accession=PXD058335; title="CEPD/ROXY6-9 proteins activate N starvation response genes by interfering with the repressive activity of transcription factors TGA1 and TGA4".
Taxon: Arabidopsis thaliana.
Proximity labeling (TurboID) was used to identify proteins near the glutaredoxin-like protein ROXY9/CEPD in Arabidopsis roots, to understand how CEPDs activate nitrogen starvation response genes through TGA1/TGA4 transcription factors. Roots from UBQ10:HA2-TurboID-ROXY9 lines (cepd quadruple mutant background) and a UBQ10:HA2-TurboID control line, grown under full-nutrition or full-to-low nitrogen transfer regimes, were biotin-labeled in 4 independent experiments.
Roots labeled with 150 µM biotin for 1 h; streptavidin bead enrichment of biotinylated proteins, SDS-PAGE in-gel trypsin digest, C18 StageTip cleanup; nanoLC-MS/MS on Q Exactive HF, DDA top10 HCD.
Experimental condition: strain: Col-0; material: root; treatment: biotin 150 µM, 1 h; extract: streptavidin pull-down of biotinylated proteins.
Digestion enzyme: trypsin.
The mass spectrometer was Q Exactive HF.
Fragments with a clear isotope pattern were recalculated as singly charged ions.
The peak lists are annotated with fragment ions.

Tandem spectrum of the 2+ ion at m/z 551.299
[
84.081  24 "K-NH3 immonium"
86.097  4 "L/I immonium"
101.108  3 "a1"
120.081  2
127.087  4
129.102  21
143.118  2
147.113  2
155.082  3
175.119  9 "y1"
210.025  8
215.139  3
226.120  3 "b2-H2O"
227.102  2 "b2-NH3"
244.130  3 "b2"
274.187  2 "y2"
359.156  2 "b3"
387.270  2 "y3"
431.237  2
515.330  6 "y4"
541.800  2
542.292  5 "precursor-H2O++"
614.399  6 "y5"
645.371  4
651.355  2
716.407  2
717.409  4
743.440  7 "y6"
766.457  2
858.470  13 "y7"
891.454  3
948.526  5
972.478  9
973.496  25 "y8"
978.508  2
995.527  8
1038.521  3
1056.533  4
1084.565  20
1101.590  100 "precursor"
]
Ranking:
#1 KDDEVQIVR 99%
Modified residues: none
Formula: C46H80N14O17
Explained intensity: 65%
Backbone bonds with an ion: 8 of 8
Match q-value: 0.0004
Source protein: Large ribosomal subunit protein uL24z (RPL26A, P51414)
Species: Arabidopsis thaliana